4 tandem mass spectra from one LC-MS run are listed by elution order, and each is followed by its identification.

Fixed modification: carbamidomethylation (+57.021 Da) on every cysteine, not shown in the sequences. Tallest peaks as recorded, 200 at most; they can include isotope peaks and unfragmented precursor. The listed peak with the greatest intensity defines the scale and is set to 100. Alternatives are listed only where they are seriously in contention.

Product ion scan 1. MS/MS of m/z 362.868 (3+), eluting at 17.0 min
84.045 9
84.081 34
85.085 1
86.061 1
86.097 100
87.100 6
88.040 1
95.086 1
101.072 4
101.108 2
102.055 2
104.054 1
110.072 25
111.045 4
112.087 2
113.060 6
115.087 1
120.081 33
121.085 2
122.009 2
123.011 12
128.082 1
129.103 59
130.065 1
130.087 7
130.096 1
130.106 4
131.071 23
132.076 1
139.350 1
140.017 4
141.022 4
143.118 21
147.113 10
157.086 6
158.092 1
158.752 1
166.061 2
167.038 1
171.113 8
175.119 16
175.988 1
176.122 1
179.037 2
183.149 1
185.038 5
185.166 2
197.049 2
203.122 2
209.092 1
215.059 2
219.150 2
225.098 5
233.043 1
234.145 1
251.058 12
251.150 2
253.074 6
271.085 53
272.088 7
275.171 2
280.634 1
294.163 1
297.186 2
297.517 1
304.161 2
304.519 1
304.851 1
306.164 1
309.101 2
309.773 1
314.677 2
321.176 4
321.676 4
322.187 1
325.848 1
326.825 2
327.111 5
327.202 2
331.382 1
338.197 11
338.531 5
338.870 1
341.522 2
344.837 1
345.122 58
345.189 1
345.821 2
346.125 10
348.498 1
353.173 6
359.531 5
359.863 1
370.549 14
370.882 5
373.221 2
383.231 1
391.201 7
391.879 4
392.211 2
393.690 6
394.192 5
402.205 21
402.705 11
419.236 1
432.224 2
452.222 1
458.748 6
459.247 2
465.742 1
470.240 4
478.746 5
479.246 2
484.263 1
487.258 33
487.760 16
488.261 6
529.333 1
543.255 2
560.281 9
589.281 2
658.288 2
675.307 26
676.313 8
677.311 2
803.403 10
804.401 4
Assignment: LGLKDQQER
Probability correct: 0.99
Also possible: none
Modifications: none
Source protein: Nucleolar MIF4G domain-containing protein 1 (NOM1, Q5C9Z4)
Location: 679-687
Species: Homo sapiens
Residues the ladder does not order: none
Peak annotations: y1 = 175.119, y2 = 304.161, y3 = 432.224, y4 = 560.281, y5 = 675.307, y6 = 803.403, y6^2 = 402.205, y7^2 = 458.748, y7^3 = 306.164, y8^2 = 487.258, b2 = 171.113, y1-NH3 = 158.092, y4-NH3 = 543.255, y6-NH3^2 = 393.690, y8-NH3^2 = 478.746, a2 = 143.118, Imm-E-H2O = 84.045, Imm-K-NH3 = 84.081, Imm-L/I = 86.097, Imm-D = 88.040, Imm-Q = 101.072, Imm-K = 101.108, Imm-E = 102.055, Imm-R-NH3 = 112.087, Imm-K-NH3 isotope = 85.085, Imm-L/I isotope = 87.100, y1 isotope = 176.122, y6-NH3^2 isotope = 394.192, y6^2 isotope = 402.705, y7^2 isotope = 459.247, y8-NH3^2 isotope = 479.246, y8^2 isotope = 487.760, y8^2 2nd isotope = 488.261, y5 isotope = 676.313, y5 2nd isotope = 677.311, y6 isotope = 804.401

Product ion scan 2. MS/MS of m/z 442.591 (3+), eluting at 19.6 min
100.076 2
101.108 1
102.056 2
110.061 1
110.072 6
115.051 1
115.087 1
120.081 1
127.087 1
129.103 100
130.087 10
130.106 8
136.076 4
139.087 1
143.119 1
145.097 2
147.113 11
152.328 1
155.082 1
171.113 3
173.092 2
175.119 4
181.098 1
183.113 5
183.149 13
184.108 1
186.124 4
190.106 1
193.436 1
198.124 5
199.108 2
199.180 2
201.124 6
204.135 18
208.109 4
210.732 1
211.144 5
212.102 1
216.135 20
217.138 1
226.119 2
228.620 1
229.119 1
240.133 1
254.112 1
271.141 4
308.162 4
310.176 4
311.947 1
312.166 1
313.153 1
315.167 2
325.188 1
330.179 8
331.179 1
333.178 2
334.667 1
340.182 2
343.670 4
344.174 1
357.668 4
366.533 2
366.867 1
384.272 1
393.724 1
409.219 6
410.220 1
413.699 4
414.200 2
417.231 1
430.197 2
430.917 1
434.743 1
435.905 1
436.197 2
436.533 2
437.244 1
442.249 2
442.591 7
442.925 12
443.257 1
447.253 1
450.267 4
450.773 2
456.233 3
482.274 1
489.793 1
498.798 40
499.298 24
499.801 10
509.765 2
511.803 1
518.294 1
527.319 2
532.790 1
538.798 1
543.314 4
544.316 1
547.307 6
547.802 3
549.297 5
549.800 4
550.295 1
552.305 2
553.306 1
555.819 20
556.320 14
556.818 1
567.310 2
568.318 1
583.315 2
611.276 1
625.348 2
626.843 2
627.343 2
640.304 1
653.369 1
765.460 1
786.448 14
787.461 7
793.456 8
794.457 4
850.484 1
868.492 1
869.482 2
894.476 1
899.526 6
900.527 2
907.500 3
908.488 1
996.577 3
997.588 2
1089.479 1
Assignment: SKNPISRPLEGK
Probability correct: 0.99
Also possible: none
Modifications: none
Source protein: Nucleolar protein 8 (NOL8, Q76FK4)
Location: 668-679
Species: Homo sapiens
Residues the ladder does not order: S1-K2, S6-R7, P8-L9
Peak annotations: y1 = 147.113, y2 = 204.135, y3 = 333.178, y5 = 543.314, y7 = 786.448, y7^2 = 393.724, y8 = 899.526, y8^2 = 450.267, y9 = 996.577, y9^2 = 498.798, y10^2 = 555.819, b2 = 216.135, b3 = 330.179, y1-H2O = 129.103, y1-NH3 = 130.087, y2-H2O = 186.124, y3-H2O = 315.167, y9-H2O^2 = 489.793, y10-NH3^2 = 547.307, b2-H2O = 198.124, b2-NH3 = 199.108, b3-H2O = 312.166, b3-NH3 = 313.153, b4-H2O = 409.219, precursor^3 = 442.591, int(NPI) = 325.188, Imm-K = 101.108, Imm-E = 102.056, y1-H2O isotope = 130.106, b2 isotope = 217.138, b3 isotope = 331.179, b4-H2O isotope = 410.220, precursor^3 isotope = 442.925, precursor^3 2nd isotope = 443.257, y8^2 isotope = 450.773, y9^2 isotope = 499.298, y9^2 2nd isotope = 499.801, y5 isotope = 544.316, y10^2 isotope = 556.320, y10^2 2nd isotope = 556.818, y8 isotope = 900.527, y9 isotope = 997.588

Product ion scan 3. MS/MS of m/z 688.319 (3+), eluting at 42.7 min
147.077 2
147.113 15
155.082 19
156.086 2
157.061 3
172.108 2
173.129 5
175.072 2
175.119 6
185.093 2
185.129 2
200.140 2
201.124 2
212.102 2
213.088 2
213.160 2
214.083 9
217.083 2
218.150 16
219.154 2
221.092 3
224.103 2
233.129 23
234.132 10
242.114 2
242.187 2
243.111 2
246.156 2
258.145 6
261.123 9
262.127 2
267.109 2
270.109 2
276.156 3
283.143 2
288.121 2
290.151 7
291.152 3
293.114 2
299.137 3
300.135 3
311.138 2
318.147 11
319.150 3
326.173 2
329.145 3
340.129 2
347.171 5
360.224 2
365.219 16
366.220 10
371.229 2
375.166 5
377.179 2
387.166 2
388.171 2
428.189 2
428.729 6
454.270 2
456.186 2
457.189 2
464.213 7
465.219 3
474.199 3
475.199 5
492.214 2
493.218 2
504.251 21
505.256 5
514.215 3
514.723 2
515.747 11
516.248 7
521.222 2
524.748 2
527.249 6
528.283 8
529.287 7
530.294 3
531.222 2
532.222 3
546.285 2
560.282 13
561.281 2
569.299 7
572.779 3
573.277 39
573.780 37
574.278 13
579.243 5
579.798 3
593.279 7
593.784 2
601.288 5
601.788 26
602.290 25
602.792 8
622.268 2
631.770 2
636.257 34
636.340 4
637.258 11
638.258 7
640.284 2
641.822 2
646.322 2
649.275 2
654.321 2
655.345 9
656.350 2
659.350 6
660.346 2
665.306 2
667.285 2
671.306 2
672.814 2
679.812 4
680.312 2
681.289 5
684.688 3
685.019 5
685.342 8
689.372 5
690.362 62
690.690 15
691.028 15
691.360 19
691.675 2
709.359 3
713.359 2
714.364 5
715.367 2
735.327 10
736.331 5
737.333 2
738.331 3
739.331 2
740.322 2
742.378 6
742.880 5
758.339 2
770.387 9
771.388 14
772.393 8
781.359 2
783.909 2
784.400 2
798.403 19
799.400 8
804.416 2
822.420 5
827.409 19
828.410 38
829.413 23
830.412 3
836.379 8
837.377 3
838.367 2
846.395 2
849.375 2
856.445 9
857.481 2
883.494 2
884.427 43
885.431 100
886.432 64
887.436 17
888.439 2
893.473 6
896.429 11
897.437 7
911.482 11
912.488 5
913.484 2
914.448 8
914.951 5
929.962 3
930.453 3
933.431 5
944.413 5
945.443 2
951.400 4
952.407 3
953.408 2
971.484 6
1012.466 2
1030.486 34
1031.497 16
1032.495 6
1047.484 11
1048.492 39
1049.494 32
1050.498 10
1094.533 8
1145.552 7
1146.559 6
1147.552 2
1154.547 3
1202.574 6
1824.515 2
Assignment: [+42.0106]-GGNFGGRSSGPYGGGGQYFAK
Probability correct: 0.99
Also possible: none
Modifications: acetylation on the N-terminus
Residues the ladder does not order: G1-G2, N3-G5, R7-S9, G16-Q17
Peak annotations: y1 = 147.113, y2 = 218.150, y3 = 365.219, y4 = 528.283, y6 = 713.359, y7 = 770.387, y8 = 827.409, y9 = 884.427, y10 = 1047.484, y11^2 = 572.779, y12^2 = 601.288, b2 = 157.061, b5 = 475.199, b6 = 532.222, y2-H2O = 200.140, y2-NH3 = 201.124, y7-NH3^2 = 377.179, y14-NH3^2 = 679.812, y19-NH3^2 = 945.443, b5-H2O = 457.189, b15-NH3^2 = 667.285, a3 = 243.111, y2 isotope = 219.154, y14-NH3^2 isotope = 680.312

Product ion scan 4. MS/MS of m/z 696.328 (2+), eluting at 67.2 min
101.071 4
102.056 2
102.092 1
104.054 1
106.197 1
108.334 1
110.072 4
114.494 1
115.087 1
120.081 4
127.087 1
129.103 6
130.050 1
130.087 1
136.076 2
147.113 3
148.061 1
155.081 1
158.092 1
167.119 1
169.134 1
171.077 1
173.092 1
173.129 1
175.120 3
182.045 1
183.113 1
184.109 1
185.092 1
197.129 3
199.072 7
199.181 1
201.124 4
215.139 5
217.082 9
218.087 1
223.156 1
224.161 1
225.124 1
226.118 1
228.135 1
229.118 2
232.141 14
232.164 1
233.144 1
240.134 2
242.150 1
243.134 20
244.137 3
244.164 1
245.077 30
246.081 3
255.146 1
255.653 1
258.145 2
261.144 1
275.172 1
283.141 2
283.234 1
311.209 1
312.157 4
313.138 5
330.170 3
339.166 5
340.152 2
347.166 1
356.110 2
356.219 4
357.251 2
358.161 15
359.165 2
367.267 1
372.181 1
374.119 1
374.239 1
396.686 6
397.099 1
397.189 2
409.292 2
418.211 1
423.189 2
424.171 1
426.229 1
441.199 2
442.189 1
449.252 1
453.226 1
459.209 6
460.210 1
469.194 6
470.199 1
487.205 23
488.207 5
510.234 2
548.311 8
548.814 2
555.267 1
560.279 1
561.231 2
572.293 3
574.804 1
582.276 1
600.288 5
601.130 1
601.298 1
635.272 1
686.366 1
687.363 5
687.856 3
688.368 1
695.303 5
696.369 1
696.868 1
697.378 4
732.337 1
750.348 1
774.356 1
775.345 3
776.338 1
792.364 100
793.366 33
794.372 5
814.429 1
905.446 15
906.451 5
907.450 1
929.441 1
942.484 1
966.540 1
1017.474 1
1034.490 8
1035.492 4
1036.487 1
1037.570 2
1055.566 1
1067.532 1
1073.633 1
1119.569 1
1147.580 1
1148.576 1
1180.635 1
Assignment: N[+0.9840]ELEIPGQYDGR
Probability correct: 0.99
Also possible: none
Modifications: deamidation on N1
Source protein: DNA-dependent protein kinase catalytic subunit (PRKDC, P78527)
Location: 3697-3708
Species: Homo sapiens
Residues the ladder does not order: N1-E2, P6-Q8
Peak annotations: y1 = 175.120, y2 = 232.141, y3 = 347.166, y4 = 510.234, y7 = 792.364, y7^2 = 396.686, y8 = 905.446, y8^2 = 453.226, y9 = 1034.490, y10 = 1147.580, b2 = 245.077, b3 = 358.161, b4 = 487.205, b5 = 600.288, y1-NH3 = 158.092, y7-H2O = 774.356, y9-NH3 = 1017.474, b3-H2O = 340.152, b4-H2O = 469.194, b5-H2O = 582.276, a2 = 217.082, a3 = 330.170, a4 = 459.209, a5 = 572.293, int(PG-CO) = 127.087, int(PG) = 155.081, int(EL-CO) = 215.139, int(EL-H2O) = 225.124, int(EL) = 243.134, int(PGQ) = 283.141, int(LEI) = 356.219, int(PGQYD) = 561.231, Imm-Q = 101.071, Imm-E = 102.056, Imm-Y = 136.076, a2 isotope = 218.087, y2 isotope = 233.144, int(EL) isotope = 244.137, b2 isotope = 246.081, b3 isotope = 359.165, y7^2 isotope = 397.189, a4 isotope = 460.210, b4-H2O isotope = 470.199, b4 isotope = 488.207, y7 isotope = 793.366, y7 2nd isotope = 794.372, y8 isotope = 906.451, y8 2nd isotope = 907.450, y9 isotope = 1035.492, y9 2nd isotope = 1036.487

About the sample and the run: Species of origin: Homo sapiens. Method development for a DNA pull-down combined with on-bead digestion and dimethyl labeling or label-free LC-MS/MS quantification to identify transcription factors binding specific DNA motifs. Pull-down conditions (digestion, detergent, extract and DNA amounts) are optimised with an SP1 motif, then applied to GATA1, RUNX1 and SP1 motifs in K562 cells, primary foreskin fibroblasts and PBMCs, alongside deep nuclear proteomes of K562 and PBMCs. Recorded for this sample: treatment: SP1 motif DNA; method: label-free. The peptides result from digestion with trypsin. Note that fragmentation was by HCD.